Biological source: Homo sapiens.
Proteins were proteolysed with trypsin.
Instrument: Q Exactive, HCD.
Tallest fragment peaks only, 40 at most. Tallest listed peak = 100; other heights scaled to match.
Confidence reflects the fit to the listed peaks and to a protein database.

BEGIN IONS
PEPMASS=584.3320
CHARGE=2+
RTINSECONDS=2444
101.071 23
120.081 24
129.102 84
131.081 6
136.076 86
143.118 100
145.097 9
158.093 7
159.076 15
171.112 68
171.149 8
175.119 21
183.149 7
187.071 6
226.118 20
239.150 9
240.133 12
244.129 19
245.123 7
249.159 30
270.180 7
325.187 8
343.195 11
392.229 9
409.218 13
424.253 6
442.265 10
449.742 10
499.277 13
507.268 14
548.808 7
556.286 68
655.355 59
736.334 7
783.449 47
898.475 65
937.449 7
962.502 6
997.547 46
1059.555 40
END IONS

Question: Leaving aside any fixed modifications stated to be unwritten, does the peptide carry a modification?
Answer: No modifications to list.

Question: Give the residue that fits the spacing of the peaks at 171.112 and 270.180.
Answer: With a residue mass of 99.068, valine (V) matches the gap of 99.068.

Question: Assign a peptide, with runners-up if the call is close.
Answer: AVVDKVFFSR [secure, 99%]

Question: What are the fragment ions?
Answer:
- a2, 143.118
- b2, 171.112
- y4, 556.286
- y7, 898.475
- y5, 655.355
- y6, 783.449
- y8, 997.547
- F immonium, 120.081
- y1, 175.119
- internal-DK, 244.129
- y8++, 499.277
- y3, 409.218
- internal-VDK, 343.195
- y7++, 449.742
- internal-VVDK, 442.265
- y6++, 392.229
- y9++, 548.808
- y2-NH3, 245.123
- y1-NH3, 158.093
- b3, 270.180

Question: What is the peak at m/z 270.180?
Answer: Ion b3 is the peak at m/z 270.180: the first 3 residues (AVV), charge 1+.

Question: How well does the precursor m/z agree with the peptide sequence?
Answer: From the calculated m/z, 584.3297, an error of +4.0 ppm follows.

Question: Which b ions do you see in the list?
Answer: b2 and b3.

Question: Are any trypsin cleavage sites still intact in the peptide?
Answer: missed=1; after K5.